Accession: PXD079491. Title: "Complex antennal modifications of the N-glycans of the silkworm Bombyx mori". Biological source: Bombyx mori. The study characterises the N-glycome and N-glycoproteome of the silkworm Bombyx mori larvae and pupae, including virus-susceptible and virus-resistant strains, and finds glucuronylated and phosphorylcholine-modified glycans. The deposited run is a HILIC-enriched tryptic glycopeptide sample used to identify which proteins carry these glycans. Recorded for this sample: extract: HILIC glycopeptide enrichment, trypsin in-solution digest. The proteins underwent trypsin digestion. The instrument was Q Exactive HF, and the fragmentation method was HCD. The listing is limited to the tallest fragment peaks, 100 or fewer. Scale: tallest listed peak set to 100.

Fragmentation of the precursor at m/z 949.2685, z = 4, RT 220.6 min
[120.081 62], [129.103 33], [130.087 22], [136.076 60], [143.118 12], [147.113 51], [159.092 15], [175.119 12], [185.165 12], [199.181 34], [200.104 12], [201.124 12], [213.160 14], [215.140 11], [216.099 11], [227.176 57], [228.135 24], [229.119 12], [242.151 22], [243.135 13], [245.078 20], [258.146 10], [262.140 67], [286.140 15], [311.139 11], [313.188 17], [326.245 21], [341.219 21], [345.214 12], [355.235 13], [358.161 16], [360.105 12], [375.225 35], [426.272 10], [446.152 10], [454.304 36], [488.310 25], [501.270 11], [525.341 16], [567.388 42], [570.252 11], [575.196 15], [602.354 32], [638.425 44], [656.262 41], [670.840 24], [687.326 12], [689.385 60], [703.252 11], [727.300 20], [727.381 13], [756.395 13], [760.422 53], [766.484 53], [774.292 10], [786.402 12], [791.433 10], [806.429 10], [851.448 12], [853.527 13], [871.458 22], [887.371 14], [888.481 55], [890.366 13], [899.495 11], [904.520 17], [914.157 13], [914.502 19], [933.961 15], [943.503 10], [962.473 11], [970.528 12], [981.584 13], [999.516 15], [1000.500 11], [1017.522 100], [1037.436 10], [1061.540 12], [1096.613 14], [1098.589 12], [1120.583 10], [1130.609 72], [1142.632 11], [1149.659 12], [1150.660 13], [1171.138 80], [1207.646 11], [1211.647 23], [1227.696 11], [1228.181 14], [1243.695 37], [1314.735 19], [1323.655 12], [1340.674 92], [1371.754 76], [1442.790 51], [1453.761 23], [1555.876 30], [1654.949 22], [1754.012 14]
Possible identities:
#1 LLVQLAQSQDDEIGDGTTGVVVLAGALLEQASNLLDK - 99%
Modified residues: none; Backbone bonds with an ion: 28 of 36; Species: Bombyx mori
Matched peaks:
| m/z | ion |
|---|---|
| 129.10 | y1-18 |
| 130.09 | y1-17 |
| 147.11 | y1 |
| 185.17 | internal LV-28 |
| 199.18 | a2 |
| 200.10 | internal AQ |
| 201.12 | internal LD-28 |
| 213.16 | internal LV |
| 215.14 | internal EI-28 |
| 216.10 | internal QS |
| 227.18 | b2 |
| 228.14 | internal VQ |
| 229.12 | internal LD |
| 242.15 | internal QL |
| 243.14 | internal EI |
| 245.08 | internal DE |
| 258.15 | internal TGV |
| 262.14 | y2 |
| 286.14 | internal IGD |
| 313.19 | internal QLA |
| 326.25 | b3 |
| 341.22 | internal LVQ |
| 355.24 | internal GVVV |
| 358.16 | internal DEI |
| 360.11 | internal DDE |
| 375.23 | y3 |
| 446.15 | internal SQDD |
| 454.30 | b4 |
| 488.31 | y4 |
| 567.39 | b5 |
| 602.35 | y5 |
| 638.43 | b6 |
| 689.39 | y6 |
| 760.42 | y7 |
| 766.48 | b7 |
| 871.46 | y8-17 |
| 888.48 | y8 |
| 981.58 | b9 |
| 999.52 | y9-18 |
| 1000.50 | y9-17 |
| 1017.52 | y9 |
| 1096.61 | b10 |
| 1130.61 | y10 |
| 1142.63 | y23^2 |
| 1171.14 | y24^2 |
| 1243.70 | y11 |
| 1314.74 | y12 |
| 1323.66 | b12-17 |
| 1340.67 | b12 |
| 1371.75 | y13 |
| 1442.79 | y14 |
| 1453.76 | b13 |
| 1555.88 | y15 |
| 1654.95 | y16 |
| 1754.01 | y17 |